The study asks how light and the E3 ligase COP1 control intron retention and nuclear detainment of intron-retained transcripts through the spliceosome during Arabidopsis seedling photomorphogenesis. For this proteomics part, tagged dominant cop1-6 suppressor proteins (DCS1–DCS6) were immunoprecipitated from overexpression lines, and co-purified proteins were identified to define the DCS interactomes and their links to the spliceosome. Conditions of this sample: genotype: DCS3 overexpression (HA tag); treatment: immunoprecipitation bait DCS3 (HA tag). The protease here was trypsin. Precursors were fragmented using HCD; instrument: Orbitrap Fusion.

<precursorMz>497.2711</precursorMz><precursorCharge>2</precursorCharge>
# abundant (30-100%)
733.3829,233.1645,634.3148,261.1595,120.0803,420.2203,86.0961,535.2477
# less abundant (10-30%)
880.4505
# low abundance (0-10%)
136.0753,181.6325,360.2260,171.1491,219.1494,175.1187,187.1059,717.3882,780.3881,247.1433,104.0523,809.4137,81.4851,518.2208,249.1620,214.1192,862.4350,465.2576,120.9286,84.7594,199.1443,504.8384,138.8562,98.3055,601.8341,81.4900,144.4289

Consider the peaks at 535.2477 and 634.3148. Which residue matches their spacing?
The interval measures 99.0671 and matches valine (V), residue mass 99.0684.

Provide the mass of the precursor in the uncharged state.
992.528 Da, from (m/z − 1.00728) × 2.

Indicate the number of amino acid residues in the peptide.
9 residues.

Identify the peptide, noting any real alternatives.
LFVVDGSTR - 99%

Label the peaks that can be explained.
{"y7": 733.3829, "a2": 233.1645, "y6": 634.3148, "b2": 261.1595, "imm F": 120.0803, "y4": 420.2203, "imm L/I": 86.0961, "y5": 535.2477, "y8": 880.4505, "b3": 360.2260, "internal VV-28": 171.1491, "internal FV-28": 219.1494, "y1": 175.1187, "internal FV": 247.1433, "y5-17": 518.2208, "y8-18": 862.4350, "internal VV": 199.1443}

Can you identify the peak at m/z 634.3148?
m/z 634.3148 is assigned as y6, that is, the last 6 residues (VDGSTR), charge 1+.

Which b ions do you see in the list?
b2 and b3.